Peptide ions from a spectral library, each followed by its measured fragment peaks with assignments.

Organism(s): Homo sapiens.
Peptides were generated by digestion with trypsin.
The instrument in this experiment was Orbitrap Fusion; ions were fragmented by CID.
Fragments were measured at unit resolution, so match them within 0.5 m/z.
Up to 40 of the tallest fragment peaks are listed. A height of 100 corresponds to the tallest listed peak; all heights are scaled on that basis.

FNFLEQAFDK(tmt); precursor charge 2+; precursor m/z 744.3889
    {376.2, 76} = y(1)
    {409.1, 22} = b(3)
    {475.3, 10}
    {491.3, 65} = y(2)
    {522.2, 10} = b(4)
    {578.7, 14}
    {606.4, 10}
    {613.9, 17} = y(8)²⁺
    {616.3, 8}
    {638.3, 100} = y(3)
    {639.3, 11} = y(3) 13C
    {644.3, 14}
    {651.2, 22} = b(5)
    {657.5, 8}
    {661.8, 9}
    {709.3, 66} = y(4)
    {713.8, 13}
    {719.5, 9}
    {726.9, 17}
    {730.9, 11}
    {735.6, 42} = p-H2O²⁺
    {762.3, 16} = b(6)-NH3
    {779.3, 20} = b(6)
    {806.1, 8}
    {808.1, 13}
    {820.4, 9} = y(5)-NH3
    {832.3, 10} = b(7)-H2O
    {833.4, 15} = b(7)-NH3
    {837.4, 47} = y(5)
    {850.3, 40} = b(7)
    {879.4, 21}
    {922.4, 9}
    {928.2, 11}
    {928.8, 78}
    {966.4, 58} = y(6)
    {980.3, 24} = b(8)-NH3
    {997.4, 20} = b(8)
    {1038.0, 16}
    {1079.5, 16} = y(7)
    {1112.4, 22} = b(9)
Est. probability: 99%

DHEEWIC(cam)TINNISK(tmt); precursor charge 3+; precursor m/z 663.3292
    {376.3, 22} = y(1)
    {402.9, 6}
    {463.2, 76} = y(2)
    {464.2, 24} = y(2) 13C
    {510.2, 5}
    {546.1, 7}
    {547.1, 7}
    {576.3, 5} = y(3)
    {578.5, 5}
    {583.7, 7}
    {590.2, 11} = y(8)²⁺
    {612.2, 5}
    {632.0, 6}
    {642.0, 6}
    {643.1, 9}
    {646.1, 7}
    {648.1, 5}
    {649.4, 5}
    {650.4, 9}
    {651.8, 31}
    {654.9, 15}
    {657.6, 15} = p-H2O³⁺
    {698.5, 6}
    {706.6, 6}
    {707.4, 22}
    {710.8, 5}
    {721.9, 6}
    {746.5, 5}
    {750.0, 9}
    {754.7, 18}
    {755.4, 14}
    {757.5, 6}
    {758.6, 5}
    {763.6, 100} = b(12)²⁺
    {764.3, 26}
    {798.5, 7}
    {804.4, 6} = y(5)
    {806.6, 7}
    {807.4, 10}
    {810.3, 7} = b(6)
Est. probability: 99%

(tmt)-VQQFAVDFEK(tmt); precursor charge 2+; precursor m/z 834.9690
    {345.1, 17}
    {376.2, 33} = y(1)
    {585.4, 14} = b(3)
    {636.3, 35}
    {652.4, 100} = y(3)
    {653.5, 13} = y(3) 13C
    {695.9, 18}
    {732.3, 19} = b(4)
    {761.4, 15}
    {767.4, 19} = y(4)
    {773.0, 14}
    {803.1, 39}
    {806.9, 18}
    {810.9, 15}
    {813.2, 14}
    {814.0, 22}
    {818.7, 22}
    {825.9, 48} = p-H2O²⁺
    {848.9, 14}
    {866.4, 16} = y(5)
    {902.5, 24} = b(6)
    {908.5, 17}
    {909.5, 13}
    {937.4, 30} = y(6)
    {998.4, 14}
    {1017.5, 79} = b(7)
    {1032.5, 15}
    {1033.4, 14}
    {1043.1, 22}
    {1084.5, 23} = y(7)
    {1164.7, 14}
    {1293.6, 34} = b(9)
    {1323.7, 16} = y(9)-NH3
    {1324.6, 32}
    {1340.7, 19} = y(9)
    {1439.7, 13}
    {1511.7, 34}
    {1512.7, 23}
    {1513.7, 34}
    {1514.7, 27}
Est. probability: 99%

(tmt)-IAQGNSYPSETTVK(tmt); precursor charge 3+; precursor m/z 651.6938
    {376.2, 46} = y(1)
    {377.2, 6} = y(1) 13C
    {473.3, 7} = b(7)-H2O²⁺
    {475.3, 25} = y(2)
    {476.3, 4} = y(2) 13C
    {486.9, 17} = y(7)-H2O²⁺
    {495.9, 21} = y(7)²⁺
    {576.3, 7} = y(3)
    {577.4, 3}
    {598.3, 3}
    {621.1, 6}
    {629.8, 7} = b(10)-H2O²⁺
    {630.6, 5}
    {635.5, 3}
    {638.9, 7} = b(10)²⁺
    {639.8, 59}
    {640.6, 3}
    {643.0, 15}
    {645.7, 20} = p-H2O³⁺
    {660.3, 8} = y(4)-NH3
    {677.4, 8} = y(4)
    {680.5, 4}
    {681.3, 4}
    {689.3, 9} = b(11)²⁺
    {689.9, 5}
    {713.4, 3} = b(5)
    {721.9, 9}
    {731.0, 47} = b(12)-H2O²⁺
    {740.0, 28} = b(12)²⁺
    {780.6, 100} = b(13)-H2O²⁺
    {782.4, 5} = b(6)-H2O
    {788.7, 3}
    {789.6, 57} = b(13)²⁺
    {800.5, 5} = b(6)
    {870.0, 3}
    {963.5, 28} = b(7)
    {964.4, 8} = b(7) 13C
    {972.5, 3}
    {990.6, 12} = y(7)
    {991.5, 3} = y(7) 13C
Est. probability: 99%